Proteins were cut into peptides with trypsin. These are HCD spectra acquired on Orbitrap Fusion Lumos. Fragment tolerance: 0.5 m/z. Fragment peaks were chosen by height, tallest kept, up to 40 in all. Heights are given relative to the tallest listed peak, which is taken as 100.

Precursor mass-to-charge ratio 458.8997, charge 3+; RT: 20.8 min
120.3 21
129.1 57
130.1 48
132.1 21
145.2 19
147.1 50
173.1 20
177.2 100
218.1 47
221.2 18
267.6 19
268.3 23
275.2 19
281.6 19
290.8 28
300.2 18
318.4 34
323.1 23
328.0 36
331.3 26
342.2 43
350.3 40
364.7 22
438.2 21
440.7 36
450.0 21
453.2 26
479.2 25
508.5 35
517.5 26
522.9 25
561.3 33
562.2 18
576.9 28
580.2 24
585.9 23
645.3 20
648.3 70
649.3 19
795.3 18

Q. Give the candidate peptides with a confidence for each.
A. [Carbamidomethyl]-FHHTFSTEIAK
ID confidence: 85%

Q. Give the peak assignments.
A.
129.1,y1-18
147.1,y1
177.2,a1
218.1,y2
281.6,y5^2 or b4-18^2
290.8,b4^2
331.3,y3
342.2,b2
453.2,parent-18^3
479.2,b3
517.5,y9^2
522.9,b8^2
561.3,y5
576.9,y10-18^2
580.2,b4
585.9,y10^2
648.3,y6
649.3,y6 13C
795.3,y7

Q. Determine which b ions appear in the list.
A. b2, b3, b4 and b8.

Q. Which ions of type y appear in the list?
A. y1, y2, y3, y5, y6, y7, y9 and y10.

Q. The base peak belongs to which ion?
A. You are looking at a1 at m/z 177.2, which corresponds to the first residue (F), charge 1+, minus CO.

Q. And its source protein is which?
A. Protein disulfide-isomerase A4 (PDIA4, P13667, Homo sapiens), residues 336 to 346.